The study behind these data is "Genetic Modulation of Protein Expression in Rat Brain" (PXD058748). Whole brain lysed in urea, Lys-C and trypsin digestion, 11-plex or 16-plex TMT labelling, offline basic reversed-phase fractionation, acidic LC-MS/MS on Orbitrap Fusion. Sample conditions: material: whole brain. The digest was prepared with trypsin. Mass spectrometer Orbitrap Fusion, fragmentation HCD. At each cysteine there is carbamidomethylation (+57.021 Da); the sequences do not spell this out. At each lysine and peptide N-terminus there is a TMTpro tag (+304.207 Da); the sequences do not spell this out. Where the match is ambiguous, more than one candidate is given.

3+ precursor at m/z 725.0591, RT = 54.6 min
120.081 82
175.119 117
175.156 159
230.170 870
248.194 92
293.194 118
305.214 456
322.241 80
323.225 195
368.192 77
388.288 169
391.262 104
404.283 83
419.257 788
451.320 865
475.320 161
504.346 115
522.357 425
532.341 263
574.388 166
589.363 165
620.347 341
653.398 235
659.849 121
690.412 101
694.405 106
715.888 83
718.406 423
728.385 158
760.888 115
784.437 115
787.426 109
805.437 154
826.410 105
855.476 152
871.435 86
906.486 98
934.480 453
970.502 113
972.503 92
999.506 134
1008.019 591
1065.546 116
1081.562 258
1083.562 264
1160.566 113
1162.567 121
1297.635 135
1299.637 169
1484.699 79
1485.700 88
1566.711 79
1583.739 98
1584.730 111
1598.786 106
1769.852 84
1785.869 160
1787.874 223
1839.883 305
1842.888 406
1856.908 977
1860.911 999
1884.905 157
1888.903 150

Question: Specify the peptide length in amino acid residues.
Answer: Residues: 14.

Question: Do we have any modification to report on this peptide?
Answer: No, nothing to report.

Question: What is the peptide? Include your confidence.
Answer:
1. NLGESEIRDAMMAK, probability 99%

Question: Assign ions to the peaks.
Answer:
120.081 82 ?
175.119 117 ?
175.156 159 ?
230.170 870 ?
248.194 92 ?
293.194 118 ?
305.214 456 intact tag
322.241 80 ?
323.225 195 ?
368.192 77 ?
388.288 169 ?
391.262 104 a1
404.283 83 ?
419.257 788 b1
451.320 865 y1
475.320 161 ?
504.346 115 a2
522.357 425 y2
532.341 263 b2
574.388 166 ?
589.363 165 b3
620.347 341 y8^2
653.398 235 y3
659.849 121 b9^2
690.412 101 a4
694.405 106 ?
715.888 83 ?
718.406 423 b4
728.385 158 y10^2
760.888 115 b11^2
784.437 115 y4
787.426 109 b5-H2O
805.437 154 b5
826.410 105 b12^2
855.476 152 y5
871.435 86 ?
906.486 98 a6
934.480 453 b6
970.502 113 y6
972.503 92 ?
999.506 134 ?
1008.019 591 ?
1065.546 116 ?
1081.562 258 ?
1083.562 264 ?
1160.566 113 ?
1162.567 121 ?
1297.635 135 ?
1299.637 169 ?
1484.699 79 ?
1485.700 88 ?
1566.711 79 ?
1583.739 98 ?
1584.730 111 ?
1598.786 106 ?
1769.852 84 ?
1785.869 160 ?
1787.874 223 ?
1839.883 305 ?
1842.888 406 ?
1856.908 977 ?
1860.911 999 ?
1884.905 157 ?
1888.903 150 ?

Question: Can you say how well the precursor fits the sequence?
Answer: The calculated m/z equals 725.0582; accordingly, the error equals +1.2 ppm.

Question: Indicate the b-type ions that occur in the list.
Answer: b1, b2, b3, b4, b5, b6, b9, b11 and b12.

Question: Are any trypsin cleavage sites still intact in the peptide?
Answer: 1, C-terminal to R8.